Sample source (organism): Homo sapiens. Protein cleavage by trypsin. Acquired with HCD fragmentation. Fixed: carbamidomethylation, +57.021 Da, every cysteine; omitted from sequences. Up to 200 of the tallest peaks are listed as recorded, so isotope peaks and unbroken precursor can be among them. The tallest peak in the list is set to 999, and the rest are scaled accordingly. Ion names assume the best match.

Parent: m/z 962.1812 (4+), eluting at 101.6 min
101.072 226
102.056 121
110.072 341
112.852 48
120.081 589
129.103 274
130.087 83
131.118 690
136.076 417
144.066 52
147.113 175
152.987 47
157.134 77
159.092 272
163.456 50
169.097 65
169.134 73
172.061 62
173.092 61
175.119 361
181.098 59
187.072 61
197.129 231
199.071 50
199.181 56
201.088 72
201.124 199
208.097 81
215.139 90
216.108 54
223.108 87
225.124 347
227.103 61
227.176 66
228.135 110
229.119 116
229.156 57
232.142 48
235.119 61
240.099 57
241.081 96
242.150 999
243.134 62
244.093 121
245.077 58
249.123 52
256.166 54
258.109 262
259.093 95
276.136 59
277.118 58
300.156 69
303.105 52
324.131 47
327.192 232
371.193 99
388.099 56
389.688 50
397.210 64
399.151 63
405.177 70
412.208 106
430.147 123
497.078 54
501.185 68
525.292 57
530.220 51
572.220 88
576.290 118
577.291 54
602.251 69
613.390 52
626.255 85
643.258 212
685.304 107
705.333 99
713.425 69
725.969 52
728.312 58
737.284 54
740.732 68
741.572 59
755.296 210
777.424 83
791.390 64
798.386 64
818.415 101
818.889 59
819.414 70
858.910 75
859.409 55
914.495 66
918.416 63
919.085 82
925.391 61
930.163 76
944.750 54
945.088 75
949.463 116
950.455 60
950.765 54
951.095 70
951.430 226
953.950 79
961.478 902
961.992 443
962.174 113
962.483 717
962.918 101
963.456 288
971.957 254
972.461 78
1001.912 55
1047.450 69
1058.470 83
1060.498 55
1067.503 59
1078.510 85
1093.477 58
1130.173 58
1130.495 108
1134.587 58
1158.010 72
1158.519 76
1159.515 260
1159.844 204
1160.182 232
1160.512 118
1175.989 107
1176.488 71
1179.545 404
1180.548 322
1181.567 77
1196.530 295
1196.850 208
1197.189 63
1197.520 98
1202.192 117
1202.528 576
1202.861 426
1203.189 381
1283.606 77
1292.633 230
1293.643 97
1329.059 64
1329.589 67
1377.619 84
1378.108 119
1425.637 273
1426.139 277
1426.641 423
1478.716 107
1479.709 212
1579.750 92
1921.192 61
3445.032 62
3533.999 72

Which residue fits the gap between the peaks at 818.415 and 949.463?
Between the peaks lies a gap of 131.048, matching methionine (M), for which the residue mass is 131.040.

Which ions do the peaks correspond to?
imm. Q = 101.072; imm. E = 102.056; imm. H = 110.072; imm. W = 159.092; y1 = 175.119; b2-NH3 = 225.124; b2 = 242.150; int(EGG) = 244.093; int(GEH) = 324.131; b3 = 371.193; y4 = 576.290; y4 isotope = 577.291; y5 = 705.333; y6 = 818.415; y6 isotope = 819.414; y13++ = 858.910; y13++ isotope = 859.409; y23+++ = 918.416; y7 = 949.463; y24+++ = 950.765; y24+++ isotope = 951.095; y24+++ 2nd isotope = 951.430; y15++ = 971.957; y15++ isotope = 972.461; y27+++ = 1058.470; y8-H2O = 1060.498; y8 = 1078.510; b10 = 1093.477; y29+++ = 1130.173; y19++ = 1158.010; y19++ isotope = 1158.519; b22-NH3++ = 1175.989; b22-NH3++ isotope = 1176.488; y9 = 1179.545; y9 isotope = 1180.548; y31+++ = 1202.192; y10 = 1292.633; y10 isotope = 1293.643; y24++ = 1425.637; y24++ isotope = 1426.139; y24++ 2nd isotope = 1426.641; y11 = 1478.716; y12 = 1579.750

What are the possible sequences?
1) LQESSQGEHPPPEDEGGEPEHTWLTEMLENWTR (firm, 99%)

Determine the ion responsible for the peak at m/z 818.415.
m/z 818.415 is due to y6, that is, the last 6 residues (LENWTR), charge 1+.

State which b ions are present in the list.
b2, b3 and b10.

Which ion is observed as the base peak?
The ion at m/z 242.150 is b2, corresponding to the first 2 residues (LQ), charge 1+.

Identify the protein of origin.
Cytosolic phospholipase A2 gamma (PLA2G4C, Q9UP65), residues 287 to 319.